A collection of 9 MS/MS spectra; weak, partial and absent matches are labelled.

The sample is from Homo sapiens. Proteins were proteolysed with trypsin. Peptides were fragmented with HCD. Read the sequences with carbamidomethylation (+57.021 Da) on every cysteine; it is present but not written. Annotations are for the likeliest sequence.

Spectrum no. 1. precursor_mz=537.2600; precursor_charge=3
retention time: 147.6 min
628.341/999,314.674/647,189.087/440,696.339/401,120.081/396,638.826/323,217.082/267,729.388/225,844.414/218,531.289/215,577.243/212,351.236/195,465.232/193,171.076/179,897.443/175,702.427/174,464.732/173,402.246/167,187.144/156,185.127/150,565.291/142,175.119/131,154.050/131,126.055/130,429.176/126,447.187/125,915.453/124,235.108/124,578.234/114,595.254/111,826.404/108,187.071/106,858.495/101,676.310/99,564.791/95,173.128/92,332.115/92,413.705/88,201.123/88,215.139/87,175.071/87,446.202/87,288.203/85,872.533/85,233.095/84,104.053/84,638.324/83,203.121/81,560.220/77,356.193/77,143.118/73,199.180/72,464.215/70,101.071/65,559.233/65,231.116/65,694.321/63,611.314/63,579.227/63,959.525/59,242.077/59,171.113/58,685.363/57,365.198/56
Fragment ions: 175.12 [y1], 288.20 [y2], 402.25 [y3], 531.29 [y4], 628.34 [y5], 314.67 [y5 2+], 729.39 [y6], 365.20 [y6 2+], 844.41 [y7], 915.45 [y8], 465.23 [y12 3+], 464.22 [b4], 595.25 [b5], 694.32 [b6], 611.31 [y5-NH3], 356.19 [y6-H2O 2+], 826.40 [y7-H2O], 413.71 [y7-H2O 2+], 897.44 [y8-H2O], 446.20 [b4-H2O], 447.19 [b4-NH3], 577.24 [b5-H2O], 578.23 [b5-NH3], 676.31 [b6-H2O], 101.07 [a1], 143.12 [internal-VA-CO], 171.11 [internal-VA], 187.07 [internal-AD], 189.09 [internal-DT-CO], 203.12 [internal-MV-CO], 217.08 [internal-DT], 231.12 [internal-MV], 233.10 [internal-TM], 235.11 [internal-SF], 104.05 [Imm-M], 120.08 [Imm-F]
Sequences that fit:
1) QSFTMVADTPENLR with an M+1 precursor	fairly high, 90%
Molecular formula: C68H109N19O24S
Intensity explained: 64%
Precursor neutral mass: 1608.758 Da (M+1 peak)

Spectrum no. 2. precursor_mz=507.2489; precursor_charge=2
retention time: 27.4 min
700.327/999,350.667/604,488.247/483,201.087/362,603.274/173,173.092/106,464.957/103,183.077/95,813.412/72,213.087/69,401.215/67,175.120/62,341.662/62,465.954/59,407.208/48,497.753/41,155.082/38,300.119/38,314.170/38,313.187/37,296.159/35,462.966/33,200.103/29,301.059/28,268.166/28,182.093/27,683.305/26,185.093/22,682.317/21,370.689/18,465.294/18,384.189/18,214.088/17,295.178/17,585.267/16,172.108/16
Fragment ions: 175.12 [y1], 401.22 [y3], 488.25 [y4], 603.27 [y5], 700.33 [y6], 350.67 [y6 2+], 813.41 [y7], 407.21 [y7 2+], 201.09 [b2], 314.17 [b3], 384.19 [y3-NH3], 585.27 [y5-H2O], 682.32 [y6-H2O], 683.31 [y6-NH3], 341.66 [y6-H2O 2+], 183.08 [b2-H2O], 296.16 [b3-H2O], 173.09 [a2], 185.09 [internal-SP], 213.09 [internal-PD], 300.12 [internal-PDS]
Sequences that fit:
1) Q[Deamidated]ALPDSPER	high, 98%
Molecular formula: C42H68N12O17
Intensity explained: 87%
Precursor neutral mass: 1012.483 Da

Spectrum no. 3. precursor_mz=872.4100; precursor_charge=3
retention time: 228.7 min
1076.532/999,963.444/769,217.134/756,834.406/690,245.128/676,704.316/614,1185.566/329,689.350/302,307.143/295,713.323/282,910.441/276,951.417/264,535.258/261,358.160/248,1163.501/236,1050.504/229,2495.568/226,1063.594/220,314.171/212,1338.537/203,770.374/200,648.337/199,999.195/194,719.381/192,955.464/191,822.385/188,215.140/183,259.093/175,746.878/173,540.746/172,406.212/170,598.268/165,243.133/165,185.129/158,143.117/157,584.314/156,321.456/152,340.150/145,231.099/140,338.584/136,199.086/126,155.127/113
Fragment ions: 307.14 [y2], 406.21 [y3], 535.26 [y4], 648.34 [y5], 719.38 [y6], 834.41 [y7], 963.44 [y8], 1076.53 [y9], 1185.57 [y21 2+], 245.13 [b2], 598.27 [b11 2+], 713.32 [b13 2+], 689.35 [b6-NH3], 704.32 [b13-H2O 2+], 217.13 [a2], 185.13 [internal-AI], 215.14 [internal-TL], 231.10 [internal-ET], 243.13 [internal-LE], 314.17 [internal-AIE], 340.15 [internal-LED-H2O], 358.16 [internal-LED]
Sequences that fit:
1) PFPINHGETSDETLLEDAIEVCK with an M+1 precursor	medium, 80%
2) PFPIN[Deamidated]HGETSDETLLEDAIEVCK	very low, 5%
Precursor neutral mass: 2614.208 Da (M+1 peak)

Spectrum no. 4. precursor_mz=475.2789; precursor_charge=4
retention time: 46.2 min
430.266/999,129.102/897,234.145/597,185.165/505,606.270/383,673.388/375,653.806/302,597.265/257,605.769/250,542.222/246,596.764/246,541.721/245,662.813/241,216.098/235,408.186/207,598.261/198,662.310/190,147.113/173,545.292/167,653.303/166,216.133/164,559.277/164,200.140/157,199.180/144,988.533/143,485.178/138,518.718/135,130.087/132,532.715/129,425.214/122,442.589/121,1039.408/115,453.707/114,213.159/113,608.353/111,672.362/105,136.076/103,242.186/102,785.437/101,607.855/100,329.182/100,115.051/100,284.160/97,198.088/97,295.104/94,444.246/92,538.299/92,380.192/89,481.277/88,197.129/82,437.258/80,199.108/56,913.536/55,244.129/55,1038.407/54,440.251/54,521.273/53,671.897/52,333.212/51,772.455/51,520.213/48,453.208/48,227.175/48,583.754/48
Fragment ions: 147.11 [y1], 234.15 [y2], 333.21 [y3], 430.27 [y4], 545.29 [y5], 673.39 [y6], 772.46 [y7], 437.26 [y8 2+], 988.53 [y9], 607.86 [y11 2+], 671.90 [y12 2+], 115.05 [b2], 216.10 [b3], 129.10 [y1-H2O], 130.09 [y1-NH3], 216.13 [y2-H2O], 198.09 [b3-H2O], 425.21 [b5-H2O], 538.30 [b6-H2O], 284.16 [internal-PVS], 329.18 [internal-TNI], 440.25 [internal-VKDP], 444.25 [internal-DTVK], 608.35 [y11 2+ isotope]
Sequences that fit:
1) GGTNIIKLIDTVKDPVSK	high, 99%
Molecular formula: C84H148N22O27
Intensity explained: 46%
Precursor neutral mass: 1897.086 Da

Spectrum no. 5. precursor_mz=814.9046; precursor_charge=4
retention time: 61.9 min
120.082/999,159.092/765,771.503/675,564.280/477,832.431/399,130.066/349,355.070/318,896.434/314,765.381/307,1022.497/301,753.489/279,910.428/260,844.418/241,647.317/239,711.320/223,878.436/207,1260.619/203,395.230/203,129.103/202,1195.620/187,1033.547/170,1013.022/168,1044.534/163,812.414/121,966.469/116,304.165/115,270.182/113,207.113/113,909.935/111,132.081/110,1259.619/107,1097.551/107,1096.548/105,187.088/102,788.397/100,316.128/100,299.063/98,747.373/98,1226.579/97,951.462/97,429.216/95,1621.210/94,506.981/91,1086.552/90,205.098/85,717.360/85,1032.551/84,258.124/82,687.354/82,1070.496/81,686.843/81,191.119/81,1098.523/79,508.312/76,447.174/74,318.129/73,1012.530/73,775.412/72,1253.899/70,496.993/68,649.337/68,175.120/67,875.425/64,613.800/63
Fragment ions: 175.12 [y1], 304.17 [y2], 564.28 [y4], 711.32 [y5], 896.43 [y7], 1096.55 [y9], 1259.62 [y10], 844.42 [y13 2+], 909.94 [y14 2+], 966.47 [y15 2+], 1044.53 [y17 2+], 765.38 [b7], 951.46 [b8], 1022.50 [b9], 1226.58 [b11], 613.80 [b11 2+], 878.44 [b15 2+], 647.32 [y5-CH4SO], 775.41 [y6-CH4SO], 832.43 [y7-CH4SO], 1032.55 [y9-CH4SO], 1195.62 [y10-CH4SO], 812.41 [y13-CH4SO 2+], 1012.53 [y17-CH4SO 2+], 747.37 [b7-H2O], 207.11 [a2], 205.10 [internal-FG], 258.12 [internal-WA], 270.18 [internal-GVL], 316.13 [internal-WE], 318.13 [internal-MW], 429.22 [internal-WEI], 447.17 [internal-MWE], 120.08 [Imm-F], 159.09 [Imm-W], 1097.55 [y9 isotope]
Sequences that fit:
1) FSSKSDIWAFGVLMWEIYSLGKM[Oxidation]PYER	high, 99%
Molecular formula: C153H222N34O41S2
Intensity explained: 62%
Precursor neutral mass: 3255.589 Da

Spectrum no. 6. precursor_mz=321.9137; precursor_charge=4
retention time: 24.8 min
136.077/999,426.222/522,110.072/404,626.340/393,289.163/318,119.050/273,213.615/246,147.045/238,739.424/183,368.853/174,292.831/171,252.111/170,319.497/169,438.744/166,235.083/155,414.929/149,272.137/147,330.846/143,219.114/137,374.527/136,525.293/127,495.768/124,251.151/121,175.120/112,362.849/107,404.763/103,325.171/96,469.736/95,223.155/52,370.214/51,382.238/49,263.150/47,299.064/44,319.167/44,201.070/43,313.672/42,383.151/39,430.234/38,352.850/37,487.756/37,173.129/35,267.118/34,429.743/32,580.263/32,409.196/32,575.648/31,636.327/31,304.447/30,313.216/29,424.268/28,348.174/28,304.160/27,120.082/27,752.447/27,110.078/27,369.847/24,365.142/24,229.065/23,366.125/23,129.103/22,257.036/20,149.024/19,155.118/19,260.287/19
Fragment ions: 175.12 [y1], 289.16 [y2], 426.22 [y3], 213.62 [y3 2+], 525.29 [y4], 263.15 [y4 2+], 626.34 [y5], 313.67 [y5 2+], 739.42 [y6], 370.21 [y6 2+], 438.74 [y7 2+], 292.83 [y7 3+], 495.77 [y8 2+], 330.85 [y8 3+], 374.53 [y9 3+], 272.14 [y2-NH3], 409.20 [y3-NH3], 429.74 [y7-H2O 2+], 430.23 [y7-NH3 2+], 267.12 [a2], 223.16 [internal-HL-CO], 251.15 [internal-HL], 252.11 [internal-NH], 383.15 [internal-MNH], 110.07 [Imm-H], 136.08 [Imm-Y]
Sequences that fit:
1) YMNHLTVHNR	high, 99%
Molecular formula: C55H85N19O15S
Intensity explained: 66%
Precursor neutral mass: 1283.626 Da

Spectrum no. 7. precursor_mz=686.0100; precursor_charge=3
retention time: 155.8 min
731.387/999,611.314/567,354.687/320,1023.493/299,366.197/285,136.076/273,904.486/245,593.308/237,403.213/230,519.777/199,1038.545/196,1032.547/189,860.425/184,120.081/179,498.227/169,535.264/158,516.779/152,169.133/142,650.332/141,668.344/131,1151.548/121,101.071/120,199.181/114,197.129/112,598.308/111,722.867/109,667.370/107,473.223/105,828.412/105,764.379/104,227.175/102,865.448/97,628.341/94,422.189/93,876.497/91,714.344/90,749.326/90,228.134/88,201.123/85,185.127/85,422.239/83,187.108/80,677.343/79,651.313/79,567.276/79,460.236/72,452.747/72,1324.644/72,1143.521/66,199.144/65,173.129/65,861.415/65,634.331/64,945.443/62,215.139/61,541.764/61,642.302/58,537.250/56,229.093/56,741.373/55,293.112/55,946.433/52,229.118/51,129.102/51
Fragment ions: 535.26 [y4], 634.33 [y5], 731.39 [y6], 366.20 [y6 2+], 860.43 [y7], 1023.49 [y8], 1151.55 [y9], 722.87 [y12 2+], 498.23 [b4], 611.31 [b5], 354.69 [b6 2+], 403.21 [b7 2+], 904.49 [b8], 452.75 [b8 2+], 1032.55 [b9], 516.78 [b9 2+], 598.31 [b10 2+], 1324.64 [b11], 567.28 [y9-H2O 2+], 828.41 [y14-NH3 2+], 593.31 [b5-H2O], 876.50 [a8], 169.13 [internal-PV-CO], 197.13 [internal-PV], 201.12 [internal-DL-CO], 228.13 [internal-VQ], 229.12 [internal-DL], 293.11 [internal-YE], 422.24 [internal-PPVQ], 714.34 [internal-PPVQYE], 101.07 [Imm-Q], 136.08 [Imm-Y]
Sequences that fit:
1) ERPDLPPVQYEPVLCSR with an M+1 precursor	fairly high, 90%
Molecular formula: C90H143N25O28S
Intensity explained: 67%
Precursor neutral mass: 2055.008 Da (M+1 peak)

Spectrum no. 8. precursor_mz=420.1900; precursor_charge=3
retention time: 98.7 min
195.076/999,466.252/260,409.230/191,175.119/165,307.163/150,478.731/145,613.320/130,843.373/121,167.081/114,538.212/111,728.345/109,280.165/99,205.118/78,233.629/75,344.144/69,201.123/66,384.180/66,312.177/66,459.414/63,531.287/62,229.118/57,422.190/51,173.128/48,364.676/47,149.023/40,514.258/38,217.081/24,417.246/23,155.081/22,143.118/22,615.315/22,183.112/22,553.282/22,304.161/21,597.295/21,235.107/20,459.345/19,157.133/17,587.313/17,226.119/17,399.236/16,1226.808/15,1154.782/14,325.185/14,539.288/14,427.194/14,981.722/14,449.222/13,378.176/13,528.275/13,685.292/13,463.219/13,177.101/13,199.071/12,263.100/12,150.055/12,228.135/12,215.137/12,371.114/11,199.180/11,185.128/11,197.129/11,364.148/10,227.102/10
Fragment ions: 175.12 [y1], 312.18 [y2], 409.23 [y3], 205.12 [y3 2+], 466.25 [y4], 233.63 [y4 2+], 613.32 [y5], 307.16 [y5 2+], 728.35 [y6], 364.68 [y6 2+], 843.37 [y7], 422.19 [y7 2+], 478.73 [y8 2+], 449.22 [y4-NH3], 344.14 [internal-LDD]
Sequences that fit:
1) [Carbamyl]-QMLDDFGPHR	fairly high, 90%
Molecular formula: C53H79N17O17S
Intensity explained: 42%
Precursor neutral mass: 1257.548 Da

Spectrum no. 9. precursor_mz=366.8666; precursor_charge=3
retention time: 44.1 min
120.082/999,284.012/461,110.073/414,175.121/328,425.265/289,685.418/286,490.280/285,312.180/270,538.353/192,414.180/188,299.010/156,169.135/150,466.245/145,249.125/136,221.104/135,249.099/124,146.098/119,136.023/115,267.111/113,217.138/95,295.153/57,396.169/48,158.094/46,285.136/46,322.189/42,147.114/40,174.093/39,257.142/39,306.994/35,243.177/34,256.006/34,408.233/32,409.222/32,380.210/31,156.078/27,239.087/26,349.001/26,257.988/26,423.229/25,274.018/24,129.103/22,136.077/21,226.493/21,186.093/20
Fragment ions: 175.12 [y1], 312.18 [y2], 425.27 [y3], 538.35 [y4], 685.42 [y5], 414.18 [b3], 158.09 [y1-NH3], 295.15 [y2-NH3], 396.17 [b3-H2O], 249.13 [a2], 249.10 [internal-EH-H2O], 257.14 [internal-HF-CO], 267.11 [internal-EH], 285.14 [internal-HF], 110.07 [Imm-H], 120.08 [Imm-F]
Sequences that fit:
1) FEHFLLHR	medium, 70%
2) FQ[Deamidated]HFLLHR	very low, 20%
Precursor neutral mass: 1097.578 Da